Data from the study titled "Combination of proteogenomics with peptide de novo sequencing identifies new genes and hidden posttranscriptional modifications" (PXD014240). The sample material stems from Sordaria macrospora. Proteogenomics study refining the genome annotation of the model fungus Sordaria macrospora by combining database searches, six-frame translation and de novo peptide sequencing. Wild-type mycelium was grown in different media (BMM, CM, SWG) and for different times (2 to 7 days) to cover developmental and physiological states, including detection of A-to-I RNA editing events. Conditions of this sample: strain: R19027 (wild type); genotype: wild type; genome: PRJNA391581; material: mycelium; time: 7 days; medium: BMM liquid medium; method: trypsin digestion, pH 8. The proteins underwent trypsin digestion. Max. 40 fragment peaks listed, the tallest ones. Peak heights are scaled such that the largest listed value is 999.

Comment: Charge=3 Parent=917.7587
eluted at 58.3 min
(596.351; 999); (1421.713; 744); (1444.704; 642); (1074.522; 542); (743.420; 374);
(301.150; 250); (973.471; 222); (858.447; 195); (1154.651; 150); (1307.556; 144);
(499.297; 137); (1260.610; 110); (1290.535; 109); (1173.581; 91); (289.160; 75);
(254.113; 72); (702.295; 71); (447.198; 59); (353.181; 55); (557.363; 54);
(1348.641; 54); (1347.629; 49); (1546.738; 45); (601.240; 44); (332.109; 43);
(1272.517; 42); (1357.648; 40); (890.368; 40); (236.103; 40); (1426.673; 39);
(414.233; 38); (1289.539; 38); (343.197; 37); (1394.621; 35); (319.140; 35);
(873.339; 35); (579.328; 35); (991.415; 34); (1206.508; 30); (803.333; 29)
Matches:
* FGNQGNSGQTSQTPSSVTDDFPPLNR (0.99)
PTMs: none; Chemical formula: C115H175N35O44; Precursor error: +0.4 ppm; Protein match: NOT2/NOT3/NOT5 C-terminal domain-containing protein (SMACR_12586, A0A8S8ZPV6); Position in protein: 156-181; Organism: Sordaria macrospora; Observed mass: 2750.254 Da; Stretches of unproven order: F1-N3, G5-Q9, S11-Q12, P23-L24, N25-R26
Fragment assignments: y5 596.35, y13 1444.70, y9 1074.52, y6 743.42, y8 973.47, y7 858.45, b13 1307.56, y4 499.30, y11 1260.61, b13-NH3 1290.54, y10 1173.58, y2 289.16, b4 447.20, y12 isotope 1348.64, y12 1347.63, b6-NH3 601.24, internal TDD 332.11, b9 890.37, y13-H2O 1426.67, b13-H2O 1289.54, b3 319.14, b9-NH3 873.34, y5-NH3 579.33, b10 991.42, b12 1206.51